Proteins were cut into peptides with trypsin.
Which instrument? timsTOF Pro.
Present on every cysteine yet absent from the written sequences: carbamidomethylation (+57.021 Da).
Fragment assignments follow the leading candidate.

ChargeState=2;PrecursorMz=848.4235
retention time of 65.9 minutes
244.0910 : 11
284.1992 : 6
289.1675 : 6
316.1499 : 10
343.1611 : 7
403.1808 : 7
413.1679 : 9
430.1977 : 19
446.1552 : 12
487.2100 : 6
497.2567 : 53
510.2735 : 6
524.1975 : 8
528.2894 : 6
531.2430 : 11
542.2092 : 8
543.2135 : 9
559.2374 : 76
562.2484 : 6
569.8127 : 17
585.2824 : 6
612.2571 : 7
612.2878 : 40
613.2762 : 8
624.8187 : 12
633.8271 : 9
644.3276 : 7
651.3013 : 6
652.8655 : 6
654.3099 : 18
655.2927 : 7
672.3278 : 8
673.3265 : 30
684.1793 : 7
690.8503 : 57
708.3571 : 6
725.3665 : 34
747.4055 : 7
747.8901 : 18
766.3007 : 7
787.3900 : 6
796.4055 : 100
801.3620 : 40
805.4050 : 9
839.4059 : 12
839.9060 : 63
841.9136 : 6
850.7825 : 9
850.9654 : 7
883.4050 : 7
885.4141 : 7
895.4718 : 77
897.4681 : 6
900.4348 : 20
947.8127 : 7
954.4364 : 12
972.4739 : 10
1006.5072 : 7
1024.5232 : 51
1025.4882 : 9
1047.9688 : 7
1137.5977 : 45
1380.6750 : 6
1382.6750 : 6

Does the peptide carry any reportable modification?
Negative.

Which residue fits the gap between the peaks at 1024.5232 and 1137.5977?
With a residue mass of 113.0841, leucine or isoleucine (L/I) matches the gap of 113.0745.

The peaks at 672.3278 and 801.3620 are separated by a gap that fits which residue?
A difference of 129.0342 is observed; it matches glutamate (E), residue mass 129.0426.

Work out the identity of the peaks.
289.1675 [y2 +NR], 497.2567 [y4 +HA], 612.2878 [y5 +D], 725.3665 [y6 +L], 796.4055 [y7 +A], 895.4718 [y8 +V], 1024.5232 [y9 +E], 1137.5977 [y10 +L], 633.8271 [y11++ +E], 1380.6750 [y12 +N], 690.8503 [y12++], 316.1499 [b3 +SDI], 430.1977 [b4 +N], 559.2374 [b5 +E], 672.3278 [b6 +L], 801.3620 [b7 +E], 900.4348 [b8 +V], 1006.5072 [y9-H2O], 624.8187 [y11-H2O++], 413.1679 [b4-NH3], 542.2092 [b5-NH3], 654.3099 [b6-H2O], 655.2927 [b6-NH3], 883.4050 [b8-NH3], 954.4364 [b9-NH3], 531.2430 [a5], 644.3276 [a6], 839.4059 [prec-H2O++], 839.9060 [prec-NH3++], 244.0910 [internal NE], 284.1992 [internal VAL], 343.1611 [internal DIN]

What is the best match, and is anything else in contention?
* SDINELEVALDHANR [0.99]

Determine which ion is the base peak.
The ion at m/z 796.4055 is y7, corresponding to the last 7 residues (ALDHANR), charge 1+.